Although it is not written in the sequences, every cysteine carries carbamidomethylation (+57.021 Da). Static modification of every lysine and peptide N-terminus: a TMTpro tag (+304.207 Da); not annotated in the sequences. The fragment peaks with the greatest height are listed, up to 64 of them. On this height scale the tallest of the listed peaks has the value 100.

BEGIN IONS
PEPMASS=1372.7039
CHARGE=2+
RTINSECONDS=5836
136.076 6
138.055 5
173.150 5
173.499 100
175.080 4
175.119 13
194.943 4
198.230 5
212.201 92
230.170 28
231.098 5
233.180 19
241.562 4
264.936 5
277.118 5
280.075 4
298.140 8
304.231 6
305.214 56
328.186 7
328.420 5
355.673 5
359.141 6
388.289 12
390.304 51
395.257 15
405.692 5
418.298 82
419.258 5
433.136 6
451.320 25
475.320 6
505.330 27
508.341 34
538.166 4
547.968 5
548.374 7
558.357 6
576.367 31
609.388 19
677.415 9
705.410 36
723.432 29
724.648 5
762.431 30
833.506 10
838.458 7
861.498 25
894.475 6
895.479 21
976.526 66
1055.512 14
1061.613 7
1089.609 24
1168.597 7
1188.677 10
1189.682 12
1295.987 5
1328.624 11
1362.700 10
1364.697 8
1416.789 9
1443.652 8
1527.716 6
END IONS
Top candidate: ISAEGVDIVLDCLCGDNTGK - 99%
Mods: only the fixed ones
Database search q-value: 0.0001
Protein match: Vesicle amine transport 1-like (Vat1l, M0R3N4)
Protein's organism: Rattus norvegicus
Measured neutral mass: 2743.393 Da
Explained peaks: 305.21: tag ion; 328.19: internal VDI; 390.30: a1+; 418.30: b1+; 451.32: y1+; 505.33: b2+; 508.34: y2+; 548.37: a3+; 558.36: b3-H2O+; 576.37: b3+; 609.39: y3+; 677.42: a4+; 705.41: b4+; 723.43: y4+; 762.43: b5+; 833.51: a6+; 838.46: y5+; 861.50: b6+; 895.48: y6+; 976.53: b7+; 1055.51: y7+; 1061.61: a8+; 1089.61: b8+; 1168.60: y8+; 1188.68: b9+; 1189.68: b9+ 13C; 1328.62: y9+; 1416.79: b11+; 1443.65: y10+

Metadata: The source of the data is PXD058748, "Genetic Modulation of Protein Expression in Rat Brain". The biological material was derived from Rattus norvegicus. Sample details: material: whole brain. Proteins were digested with trypsin. Instrument = Orbitrap Fusion; fragmentation = HCD.